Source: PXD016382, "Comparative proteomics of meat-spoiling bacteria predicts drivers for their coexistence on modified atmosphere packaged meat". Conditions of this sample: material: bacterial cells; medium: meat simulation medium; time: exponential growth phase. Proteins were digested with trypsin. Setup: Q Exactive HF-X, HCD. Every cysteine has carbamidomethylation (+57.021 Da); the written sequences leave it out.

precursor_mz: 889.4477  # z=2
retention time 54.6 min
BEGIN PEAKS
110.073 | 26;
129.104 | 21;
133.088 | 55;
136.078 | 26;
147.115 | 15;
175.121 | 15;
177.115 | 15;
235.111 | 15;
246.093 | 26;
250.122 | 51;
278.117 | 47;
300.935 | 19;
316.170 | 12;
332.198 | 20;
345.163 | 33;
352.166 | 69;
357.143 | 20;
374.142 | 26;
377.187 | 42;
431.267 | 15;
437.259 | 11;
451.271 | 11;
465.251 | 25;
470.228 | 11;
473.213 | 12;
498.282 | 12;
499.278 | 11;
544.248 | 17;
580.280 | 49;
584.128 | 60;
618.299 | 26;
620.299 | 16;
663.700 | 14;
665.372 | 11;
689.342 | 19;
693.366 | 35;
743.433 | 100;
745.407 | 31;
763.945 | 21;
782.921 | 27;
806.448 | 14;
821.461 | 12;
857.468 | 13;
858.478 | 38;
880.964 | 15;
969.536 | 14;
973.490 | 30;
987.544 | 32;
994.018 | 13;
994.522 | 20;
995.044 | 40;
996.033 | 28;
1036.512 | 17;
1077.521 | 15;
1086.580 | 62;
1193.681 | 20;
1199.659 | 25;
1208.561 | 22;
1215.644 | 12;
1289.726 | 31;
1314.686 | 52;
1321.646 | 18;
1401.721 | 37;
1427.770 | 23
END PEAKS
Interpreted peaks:
ion	m/z
y1	147.12
y3	332.20
y4	431.27
y7	745.41
y9	987.54
y11	1215.64
y13	1401.72
b2	278.12
b3	377.19
y1-H2O	129.10
y9-H2O	969.54
a2	250.12
immonium Y	136.08
Rank 1: NYVGEEVEIGAWVANK
Confidence: 90%
Modified residues: none | Molecular formula: C80H120N20O26 | Theoretical neutral mass: 1776.8683 Da | Share of listed intensity explained: 22% | Observed mass: 1776.881 Da | Order not shown by the fragments: N1-Y2, G4-E5, E6-V7, E8-I9, G10-W12, A14-N15
Further peaks fit a co-eluting peptide: VDHLDIIDDPNIMIR (2+), giving y1 175.12, b3 352.17, b4 465.25, b5 580.28, b6 693.37, y6 743.43, b7 806.45, y8 973.49, b9 1036.51, y9 1086.58, y10 1199.66, y11 1314.69, y12 1427.77